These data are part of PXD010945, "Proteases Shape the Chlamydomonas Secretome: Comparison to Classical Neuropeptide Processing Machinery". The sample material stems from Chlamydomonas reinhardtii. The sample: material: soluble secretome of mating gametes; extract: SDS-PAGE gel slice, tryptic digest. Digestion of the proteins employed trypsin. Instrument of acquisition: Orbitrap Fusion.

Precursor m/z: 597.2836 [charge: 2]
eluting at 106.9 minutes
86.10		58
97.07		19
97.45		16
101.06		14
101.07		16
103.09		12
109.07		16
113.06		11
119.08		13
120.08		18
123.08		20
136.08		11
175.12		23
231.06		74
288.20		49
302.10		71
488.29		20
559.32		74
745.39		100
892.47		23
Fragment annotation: 175.12 = y1 +R, 288.20 = y2 +L, 488.29 = y4 +AE, 559.32 = y5 +A, 745.39 = y6 +W, 892.47 = y7 +F, 231.06 = b2 +DD, 302.10 = b3 +A, 86.10 = imm(L/I), 120.08 = imm(F)
Best candidate: DDAFWAAELR (99%)
Modified residues: none | Formula: C54H76N14O17 | Calculated monoisotopic mass: 1192.5513 Da | Error: +1.1 ppm | Intensity explained: 77% | Bonds covered: 7 of 9 | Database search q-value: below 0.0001 | Source protein: Protease Do-like PDZ domain-containing protein (CHLRE_14g617600v5, A8HNV3) | Location: 200-209 | Organism: Chlamydomonas reinhardtii